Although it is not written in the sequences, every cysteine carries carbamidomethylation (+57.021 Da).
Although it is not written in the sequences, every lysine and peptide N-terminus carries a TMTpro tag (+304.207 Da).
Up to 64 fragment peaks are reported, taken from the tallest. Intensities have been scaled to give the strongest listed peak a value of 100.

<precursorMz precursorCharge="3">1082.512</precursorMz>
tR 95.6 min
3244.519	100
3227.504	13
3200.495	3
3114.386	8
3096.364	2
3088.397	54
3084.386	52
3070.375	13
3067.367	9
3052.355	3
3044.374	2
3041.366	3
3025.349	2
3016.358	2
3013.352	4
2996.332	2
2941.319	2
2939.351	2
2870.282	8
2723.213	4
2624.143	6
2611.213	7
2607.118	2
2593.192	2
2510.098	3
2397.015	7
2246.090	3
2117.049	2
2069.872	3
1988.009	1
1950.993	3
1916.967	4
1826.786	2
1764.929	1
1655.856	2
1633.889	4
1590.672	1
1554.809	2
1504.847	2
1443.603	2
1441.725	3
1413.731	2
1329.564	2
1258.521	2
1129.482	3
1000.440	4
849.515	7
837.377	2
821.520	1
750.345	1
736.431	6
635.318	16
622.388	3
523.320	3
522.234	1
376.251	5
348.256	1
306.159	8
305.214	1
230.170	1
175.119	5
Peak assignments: 175.12: y(1), 305.21: tag ion, 306.16: y(2), 348.26: a(1), 376.25: b(1), 522.23: y(4), 523.32: b(2), 622.39: b(3), 635.32: y(5), 736.43: b(4), 750.35: y(6), 821.52: a(5), 837.38: y(7), 849.52: b(5), 1000.44: y(8), 1129.48: y(9), 1258.52: y(10), 1329.56: y(11), 1413.73: a(10), 1441.73: b(10), 1443.60: y(12), 1554.81: b(11), 1590.67: y(13), 1655.86: b(12), 1916.97: b(14), 1988.01: b(15), 2117.05: b(16), 2246.09: b(17), 2397.02: y(20), 2510.10: y(21), 2593.19: b(20)-18, 2607.12: y(22)-17, 2611.21: b(20), 2624.14: y(22), 2723.21: y(23), 2870.28: y(24)
Top hit: AFVNLPTENELTFNAEEYSDISEMR and a sodium ion in place of a proton (+21.982 Da), position not fixed by the fragments, probability 90%

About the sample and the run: Sample organism: Rattus norvegicus. Sample conditions: material: hippocampus; time: aged (70 weeks old at start); tmt mix: ethanol gavage and water gavage rats; fraction: 19. The sample was digested using trypsin. Spectra were acquired on Q Exactive HF.